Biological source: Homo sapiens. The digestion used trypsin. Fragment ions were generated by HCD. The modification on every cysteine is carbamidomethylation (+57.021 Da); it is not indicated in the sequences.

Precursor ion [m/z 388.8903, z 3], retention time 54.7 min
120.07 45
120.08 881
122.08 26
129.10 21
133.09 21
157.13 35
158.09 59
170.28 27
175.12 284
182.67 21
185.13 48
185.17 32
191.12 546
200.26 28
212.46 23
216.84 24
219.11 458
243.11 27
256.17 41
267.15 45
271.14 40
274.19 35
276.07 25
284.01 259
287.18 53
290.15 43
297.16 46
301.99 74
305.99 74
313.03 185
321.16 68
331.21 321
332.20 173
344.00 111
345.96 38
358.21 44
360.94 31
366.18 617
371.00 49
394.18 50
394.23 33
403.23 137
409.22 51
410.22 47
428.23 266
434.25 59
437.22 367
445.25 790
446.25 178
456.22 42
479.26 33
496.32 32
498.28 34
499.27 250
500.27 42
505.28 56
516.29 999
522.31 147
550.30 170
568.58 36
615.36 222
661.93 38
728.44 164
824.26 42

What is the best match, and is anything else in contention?
AFFALVANGVR (0.99)

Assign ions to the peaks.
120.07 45 ?
120.08 881 F immonium
122.08 26 ?
129.10 21 ?
133.09 21 ?
157.13 35 AL-CO internal
158.09 59 y1-NH3
170.28 27 ?
175.12 284 y1
182.67 21 ?
185.13 48 AL internal
185.17 32 ?
191.12 546 a2
200.26 28 ?
212.46 23 ?
216.84 24 ?
219.11 458 b2
243.11 27 ANG internal
256.17 41 ?
267.15 45 ?
271.14 40 NGV internal
274.19 35 y2
276.07 25 ?
284.01 259 ?
287.18 53 ?
290.15 43 ?
297.16 46 ?
301.99 74 ?
305.99 74 ?
313.03 185 ?
321.16 68 ?
331.21 321 y3
332.20 173 FAL internal
344.00 111 ?
345.96 38 ?
358.21 44 ?
360.94 31 ?
366.18 617 b3
371.00 49 ?
394.18 50 ?
394.23 33 ?
403.23 137 ?
409.22 51 a4
410.22 47 ?
428.23 266 y4-NH3
434.25 59 ?
437.22 367 b4
445.25 790 y4
446.25 178 ?
456.22 42 ?
479.26 33 FFAL internal
496.32 32 ?
498.28 34 ?
499.27 250 y5-NH3
500.27 42 ?
505.28 56 ?
516.29 999 y5
522.31 147 a5
550.30 170 b5
568.58 36 ?
615.36 222 y6
661.93 38 ?
728.44 164 y7
824.26 42 ?

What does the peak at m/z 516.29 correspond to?
m/z 516.29 is assigned as y5, that is, the last 5 residues (ANGVR), charge 1+.

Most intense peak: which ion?
m/z 516.29 corresponds to y5, i.e. the last 5 residues (ANGVR), charge 1+.

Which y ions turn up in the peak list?
y1, y2, y3, y4, y5, y6 and y7.

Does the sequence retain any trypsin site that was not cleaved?
The peptide contains none.